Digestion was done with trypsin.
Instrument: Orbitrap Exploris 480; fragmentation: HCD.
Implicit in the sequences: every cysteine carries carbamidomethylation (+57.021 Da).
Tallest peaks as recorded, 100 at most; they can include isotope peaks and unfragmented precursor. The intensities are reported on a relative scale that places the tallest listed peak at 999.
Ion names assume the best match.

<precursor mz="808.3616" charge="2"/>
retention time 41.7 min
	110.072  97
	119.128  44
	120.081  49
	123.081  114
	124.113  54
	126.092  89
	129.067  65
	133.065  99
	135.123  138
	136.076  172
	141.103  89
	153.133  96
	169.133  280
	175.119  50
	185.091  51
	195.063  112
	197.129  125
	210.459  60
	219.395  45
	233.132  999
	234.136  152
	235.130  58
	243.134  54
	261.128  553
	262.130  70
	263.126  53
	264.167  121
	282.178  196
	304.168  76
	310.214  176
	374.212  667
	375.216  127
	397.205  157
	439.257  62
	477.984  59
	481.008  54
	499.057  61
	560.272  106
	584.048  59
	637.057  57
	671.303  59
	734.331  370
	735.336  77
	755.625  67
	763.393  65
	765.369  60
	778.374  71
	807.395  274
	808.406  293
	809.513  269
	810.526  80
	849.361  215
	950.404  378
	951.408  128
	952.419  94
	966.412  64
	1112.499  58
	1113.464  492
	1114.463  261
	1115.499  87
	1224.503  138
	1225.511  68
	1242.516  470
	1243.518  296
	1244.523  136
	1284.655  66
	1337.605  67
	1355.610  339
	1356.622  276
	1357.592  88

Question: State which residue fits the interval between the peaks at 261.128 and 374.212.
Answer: Spacing 113.084 -> leucine or isoleucine (L/I), residue mass 113.084.

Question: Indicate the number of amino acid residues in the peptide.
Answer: Residue count: 13.

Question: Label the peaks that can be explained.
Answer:
- 153.133: y1 +K[Label:13C(6)]
- 282.178: y2 +E
- 397.205: y3 +D
- 560.272: y4 +Y
- 734.331: y6 +SS
- 849.361: y7 +D
- 950.404: y8 +T
- 1113.464: y9 +Y
- 1242.516: y10 +E
- 1355.610: y11 +L
- 261.128: b2 +M[Oxidation]L
- 374.212: b3 +L
- 135.123: y1-H2O
- 264.167: y2-H2O
- 1224.503: y10-H2O
- 1337.605: y11-H2O
- 197.129: b2-CH4SO
- 310.214: b3-CH4SO
- 439.257: b4-CH4SO
- 233.132: a2
- 243.134: int(LE)
- 136.076: immonium Y
- 234.136: a2 isotope
- 262.130: b2 isotope
- 375.216: b3 isotope
- 735.336: y6 isotope
- 951.408: y8 isotope
- 952.419: y8 2nd isotope
- 1114.463: y9 isotope
- 1225.511: y10-H2O isotope
- 1243.518: y10 isotope
- 1244.523: y10 2nd isotope
- 1356.622: y11 isotope

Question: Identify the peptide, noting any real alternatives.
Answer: M[Oxidation]LLEYTDSSYDEK[Label:13C(6)] - very strong, 99%

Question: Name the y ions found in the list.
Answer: y1, y2, y3, y4, y6, y7, y8, y9, y10 and y11.

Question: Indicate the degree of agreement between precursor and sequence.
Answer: With a calculated m/z of 808.3606, the error comes to +1.2 ppm.

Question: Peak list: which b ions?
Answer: b2 and b3.

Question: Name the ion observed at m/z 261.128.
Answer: The signal at m/z 261.128 corresponds to b2, namely the first 2 residues (ML), charge 1+.